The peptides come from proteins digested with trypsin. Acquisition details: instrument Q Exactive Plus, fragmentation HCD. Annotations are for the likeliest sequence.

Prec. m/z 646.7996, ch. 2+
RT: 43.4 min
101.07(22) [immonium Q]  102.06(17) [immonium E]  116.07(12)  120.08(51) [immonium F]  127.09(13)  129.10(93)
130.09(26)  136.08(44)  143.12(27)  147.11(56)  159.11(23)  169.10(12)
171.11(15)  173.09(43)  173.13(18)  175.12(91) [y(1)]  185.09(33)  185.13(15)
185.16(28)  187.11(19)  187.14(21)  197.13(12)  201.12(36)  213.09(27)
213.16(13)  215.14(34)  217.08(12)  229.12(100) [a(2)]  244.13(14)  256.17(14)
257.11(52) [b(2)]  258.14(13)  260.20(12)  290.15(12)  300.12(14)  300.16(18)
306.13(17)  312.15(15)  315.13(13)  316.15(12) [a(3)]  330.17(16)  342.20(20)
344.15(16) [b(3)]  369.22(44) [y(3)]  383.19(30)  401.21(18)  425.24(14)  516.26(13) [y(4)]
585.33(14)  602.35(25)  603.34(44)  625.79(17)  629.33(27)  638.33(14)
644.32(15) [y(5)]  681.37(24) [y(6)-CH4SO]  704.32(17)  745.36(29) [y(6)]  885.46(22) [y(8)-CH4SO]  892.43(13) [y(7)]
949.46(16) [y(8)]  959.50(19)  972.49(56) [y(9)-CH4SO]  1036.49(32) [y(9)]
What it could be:
1. [Delta:H(2)C(2)]-TESGFTQM[Oxidation]PPR | moderate, 80%
2. none of these | very low, 20%
Neutral mass: 1291.585 Da